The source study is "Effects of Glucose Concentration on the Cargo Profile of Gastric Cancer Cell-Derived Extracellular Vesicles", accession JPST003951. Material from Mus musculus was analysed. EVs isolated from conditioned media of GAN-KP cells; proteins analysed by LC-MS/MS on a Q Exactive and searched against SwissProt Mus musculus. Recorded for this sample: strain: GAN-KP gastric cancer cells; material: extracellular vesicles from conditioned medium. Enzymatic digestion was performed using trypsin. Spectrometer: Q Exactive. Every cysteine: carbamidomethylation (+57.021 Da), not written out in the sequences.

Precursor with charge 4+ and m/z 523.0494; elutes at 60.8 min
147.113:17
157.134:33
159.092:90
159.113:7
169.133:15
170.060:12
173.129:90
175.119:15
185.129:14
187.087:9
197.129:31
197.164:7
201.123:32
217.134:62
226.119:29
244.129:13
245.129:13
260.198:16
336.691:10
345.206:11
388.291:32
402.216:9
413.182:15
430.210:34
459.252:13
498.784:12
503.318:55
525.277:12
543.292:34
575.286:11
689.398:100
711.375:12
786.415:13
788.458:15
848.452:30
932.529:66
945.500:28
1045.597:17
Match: VPFSDKVSLALGSVWDKIK
Confidence: high
Mods: none
Formula: C98H157N23O27
Monoisotopic mass: 2088.1619 Da
Matched intensity: 78%
From protein: Glucosidase II alpha-subunit (Q9R1N7)
Protein positions: 3-21
Measured neutral mass: 2088.168 Da
Order taken from the database: V1-P2, F3-A10, G12-S13
Identified fragments: y1+ (147.113), y2+ (260.198), y3+ (388.291), y4+ (503.318), y5+ (689.398), y5++ (345.206), y6+ (788.458), y8+ (932.529), y9+ (1045.597), b2+ (197.129), y5-NH3++ (336.691), a2+ (169.133), int. LA-CO (157.134), int. SL-CO (173.129), int. LA (185.129), int. SL (201.123), int. PF-CO (217.134), int. DK (244.129), int. PF (245.129), int. WDK (430.210), int. WDKI (543.292), int. PFSDK (575.286), imm W (159.092)